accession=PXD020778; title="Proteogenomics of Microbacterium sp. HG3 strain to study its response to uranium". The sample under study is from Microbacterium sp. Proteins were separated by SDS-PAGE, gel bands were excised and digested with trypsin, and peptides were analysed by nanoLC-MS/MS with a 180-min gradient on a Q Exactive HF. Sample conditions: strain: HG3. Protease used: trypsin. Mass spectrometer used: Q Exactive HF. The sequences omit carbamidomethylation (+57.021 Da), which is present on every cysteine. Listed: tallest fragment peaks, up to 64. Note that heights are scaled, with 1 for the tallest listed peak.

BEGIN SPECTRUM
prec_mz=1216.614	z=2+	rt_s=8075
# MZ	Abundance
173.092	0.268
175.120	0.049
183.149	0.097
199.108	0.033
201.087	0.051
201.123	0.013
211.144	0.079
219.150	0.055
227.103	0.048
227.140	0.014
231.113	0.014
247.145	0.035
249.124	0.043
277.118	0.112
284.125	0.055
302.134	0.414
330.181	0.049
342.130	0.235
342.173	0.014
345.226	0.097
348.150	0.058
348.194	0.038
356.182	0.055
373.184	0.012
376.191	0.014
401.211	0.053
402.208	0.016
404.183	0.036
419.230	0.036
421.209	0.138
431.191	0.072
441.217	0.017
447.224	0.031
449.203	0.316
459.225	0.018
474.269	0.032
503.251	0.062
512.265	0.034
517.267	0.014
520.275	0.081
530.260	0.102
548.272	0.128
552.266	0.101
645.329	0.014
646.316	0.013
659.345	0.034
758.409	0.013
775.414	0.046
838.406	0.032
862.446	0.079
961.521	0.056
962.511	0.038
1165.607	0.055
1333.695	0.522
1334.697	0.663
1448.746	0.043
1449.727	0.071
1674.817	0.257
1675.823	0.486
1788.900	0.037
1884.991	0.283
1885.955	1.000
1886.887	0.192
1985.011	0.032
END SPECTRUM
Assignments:
y1	175.120
y3	345.226
y4	474.269
y7	775.414
y8	862.446
y9	961.521
y11	1165.607
y13	1333.695
y16	1674.817
b2	173.092
b3	302.134
b4	449.203
b5	548.272
b6	645.329
b7	758.409
b3-H2O	284.125
b4-H2O	431.191
b5-H2O	530.260
a4	421.209
a5	520.275
int PED	342.130
int AEFV	447.224
int PLPED	552.266
y13+i	1334.697
y16+i	1675.823
Top candidate: TAEFVPLPEDPAGFVSGMIEGLR (prob. 99%)
PTMs: none; Chemical formula: C110H170N26O34S; Calculated mass: 2431.2093 Da